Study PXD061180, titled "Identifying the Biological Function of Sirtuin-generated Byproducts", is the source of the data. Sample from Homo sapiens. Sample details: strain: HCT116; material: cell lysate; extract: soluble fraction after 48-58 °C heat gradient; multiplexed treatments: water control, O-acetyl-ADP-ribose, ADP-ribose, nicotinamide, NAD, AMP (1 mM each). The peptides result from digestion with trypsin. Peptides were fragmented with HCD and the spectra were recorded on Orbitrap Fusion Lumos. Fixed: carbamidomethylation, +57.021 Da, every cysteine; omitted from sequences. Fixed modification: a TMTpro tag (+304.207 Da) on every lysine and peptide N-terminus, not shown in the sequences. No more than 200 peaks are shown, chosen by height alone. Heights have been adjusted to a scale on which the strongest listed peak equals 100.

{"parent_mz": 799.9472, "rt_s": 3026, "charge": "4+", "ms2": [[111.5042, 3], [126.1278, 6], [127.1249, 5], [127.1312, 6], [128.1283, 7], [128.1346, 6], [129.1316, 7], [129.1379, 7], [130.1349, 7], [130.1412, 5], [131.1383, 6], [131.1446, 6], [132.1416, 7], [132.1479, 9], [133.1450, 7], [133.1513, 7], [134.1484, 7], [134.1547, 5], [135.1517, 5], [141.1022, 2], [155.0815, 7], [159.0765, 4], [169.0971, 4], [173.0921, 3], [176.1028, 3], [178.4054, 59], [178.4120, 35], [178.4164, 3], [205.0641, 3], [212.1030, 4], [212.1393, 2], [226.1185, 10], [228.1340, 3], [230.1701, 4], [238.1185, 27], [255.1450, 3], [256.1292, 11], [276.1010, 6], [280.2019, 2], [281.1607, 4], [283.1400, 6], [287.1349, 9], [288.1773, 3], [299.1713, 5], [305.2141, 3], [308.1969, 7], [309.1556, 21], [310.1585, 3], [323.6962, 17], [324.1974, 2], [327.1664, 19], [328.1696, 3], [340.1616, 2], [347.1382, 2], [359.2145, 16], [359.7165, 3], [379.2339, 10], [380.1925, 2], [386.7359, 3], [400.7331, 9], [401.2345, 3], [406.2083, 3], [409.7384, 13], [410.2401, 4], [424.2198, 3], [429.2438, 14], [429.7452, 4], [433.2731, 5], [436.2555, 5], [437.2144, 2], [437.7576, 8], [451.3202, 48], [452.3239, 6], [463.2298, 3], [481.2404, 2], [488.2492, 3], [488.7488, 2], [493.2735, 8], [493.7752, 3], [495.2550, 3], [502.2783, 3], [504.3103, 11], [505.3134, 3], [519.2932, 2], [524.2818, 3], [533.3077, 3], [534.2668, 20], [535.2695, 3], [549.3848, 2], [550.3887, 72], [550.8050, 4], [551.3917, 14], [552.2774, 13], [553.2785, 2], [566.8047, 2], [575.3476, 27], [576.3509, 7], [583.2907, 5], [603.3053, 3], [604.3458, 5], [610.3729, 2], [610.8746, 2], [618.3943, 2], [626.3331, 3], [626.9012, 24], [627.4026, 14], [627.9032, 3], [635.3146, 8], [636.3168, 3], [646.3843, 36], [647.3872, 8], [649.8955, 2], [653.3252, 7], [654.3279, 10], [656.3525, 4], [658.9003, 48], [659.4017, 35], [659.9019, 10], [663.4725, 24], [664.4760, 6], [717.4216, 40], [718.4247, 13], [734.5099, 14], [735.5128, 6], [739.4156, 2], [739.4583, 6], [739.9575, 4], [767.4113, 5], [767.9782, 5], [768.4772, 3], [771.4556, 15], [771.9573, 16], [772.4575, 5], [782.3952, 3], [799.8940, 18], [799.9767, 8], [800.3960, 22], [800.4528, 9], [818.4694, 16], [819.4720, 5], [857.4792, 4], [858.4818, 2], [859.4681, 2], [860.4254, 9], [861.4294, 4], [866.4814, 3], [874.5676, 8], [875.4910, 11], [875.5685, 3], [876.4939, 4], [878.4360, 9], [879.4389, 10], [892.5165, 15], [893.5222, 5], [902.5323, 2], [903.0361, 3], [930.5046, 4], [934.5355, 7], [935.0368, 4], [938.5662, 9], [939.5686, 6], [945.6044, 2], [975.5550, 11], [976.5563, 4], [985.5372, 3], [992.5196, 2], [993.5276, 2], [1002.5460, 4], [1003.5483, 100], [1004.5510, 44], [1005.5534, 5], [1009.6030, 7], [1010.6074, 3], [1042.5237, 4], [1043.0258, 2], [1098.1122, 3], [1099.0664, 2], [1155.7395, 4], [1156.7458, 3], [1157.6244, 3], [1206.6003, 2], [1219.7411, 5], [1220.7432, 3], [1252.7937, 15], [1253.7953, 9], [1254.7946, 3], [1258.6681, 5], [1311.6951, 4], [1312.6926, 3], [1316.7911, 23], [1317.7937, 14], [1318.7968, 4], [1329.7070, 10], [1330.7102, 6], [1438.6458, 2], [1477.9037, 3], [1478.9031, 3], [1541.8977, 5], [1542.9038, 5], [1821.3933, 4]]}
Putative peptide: GAAAAATGQPGTAPAGTPGAPPLAGM(+15.99)AIVK
How sure: near certain
Elemental formula: C128[13C]14H236N34[15N]4O42S
Precursor error: +0.8 ppm
Share of listed intensity explained: 68%
Bonds covered: 20 of 29
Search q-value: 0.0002
Protein match: Transcription intermediary factor 1-beta (TRIM28, Q13263)
Position in protein: 525-554
Taxon: Homo sapiens
Residues whose order the peaks leave open: G1-A2, P10-G11, P14-T17, P18-A20, P22-L23, G25-M26
Explained peaks: 126.13 -> tag reporter, 127.12 -> tag reporter, 127.13 -> tag reporter, 128.13 -> tag reporter, 128.13 -> tag reporter, 129.13 -> tag reporter, 129.14 -> tag reporter, 130.13 -> tag reporter, 130.14 -> tag reporter, 131.14 -> tag reporter, 131.14 -> tag reporter, 132.14 -> tag reporter, 132.15 -> tag reporter, 133.15 -> tag reporter, 133.15 -> tag reporter, 134.15 -> tag reporter, 134.15 -> tag reporter, 135.15 -> tag reporter, 141.10 -> int AP-CO, 155.08 -> int PG, 159.08 -> int TG, 169.10 -> int AP, 173.09 -> int AT, 205.06 -> int GM(+15.99), 226.12 -> int QP, 238.12 -> int PGT-H2O, 256.13 -> int PGT, 276.10 -> int AGM(+15.99), 283.14 -> int GQP, 287.13 -> int TGQ, 305.21 -> tag ion, 308.20 -> int PPL, 327.17 -> int PGTA, 328.17 -> int PGTA iso1, 340.16 -> int GQPG, 347.14 -> int AGM(+15.99)A, 379.23 -> int APPL, 424.22 -> int PGTAP, 433.27 -> b2, 436.26 -> int PPLAG, 451.32 -> y1, 452.32 -> y1 iso1, 481.24 -> int PAGTPG, 495.26 -> int PGTAPA, 504.31 -> b3, 505.31 -> b3 iso1, 533.31 -> int PGAPPL, 550.39 -> y2, 551.39 -> y2 iso1, 575.35 -> b4, 576.35 -> b4 iso1, 583.29 -> int PPLAGM(+15.99), 610.37 -> y9 2+, 610.87 -> y9 2+ iso1, 626.90 -> y10-CH4SO 2+, 627.40 -> y10-CH4SO 2+ iso1, 627.90 -> y10-CH4SO 2+ iso2, 646.38 -> b5, 647.39 -> b5 iso1, 658.90 -> y10 2+, 659.40 -> y10 2+ iso1, 659.90 -> y10 2+ iso2, 663.47 -> y3, 664.48 -> y3 iso1, 717.42 -> b6, 718.42 -> b6 iso1, 734.51 -> y4, 735.51 -> y4 iso1, 739.46 -> y13-CH4SO 2+, 739.96 -> y13-CH4SO 2+ iso1, 771.46 -> y13 2+, 771.96 -> y13 2+ iso1, 772.46 -> y13 2+ iso2, 818.47 -> b7, 819.47 -> b7 iso1, 857.48 -> b8-H2O, 858.48 -> b8-H2O iso1, 874.57 -> y6-CH4SO, 875.49 -> b8, 875.57 -> y6-CH4SO iso1, 876.49 -> b8 iso1, 902.53 -> y17-CH4SO 2+, 903.04 -> y17-CH4SO 2+ iso1, 934.54 -> y17 2+, 935.04 -> y17 2+ iso1, 938.57 -> y6, 939.57 -> y6 iso1, 945.60 -> y7-CH4SO, 975.56 -> a9, 976.56 -> a9 iso1, 985.54 -> b9-H2O, 1003.55 -> b9, 1004.55 -> b9 iso1, 1005.55 -> b9 iso2, 1009.60 -> y7, 1010.61 -> y7 iso1, 1155.74 -> y9-CH4SO, 1156.75 -> y9-CH4SO iso1, 1157.62 -> b11, 1219.74 -> y9, 1220.74 -> y9 iso1, 1252.79 -> y10-CH4SO, 1253.80 -> y10-CH4SO iso1, 1254.79 -> y10-CH4SO iso2, 1258.67 -> b12, 1316.79 -> y10, 1317.79 -> y10 iso1, 1318.80 -> y10 iso2, 1329.71 -> b13, 1330.71 -> b13 iso1, 1477.90 -> y13-CH4SO, 1478.90 -> y13-CH4SO iso1, 1541.90 -> y13, 1542.90 -> y13 iso1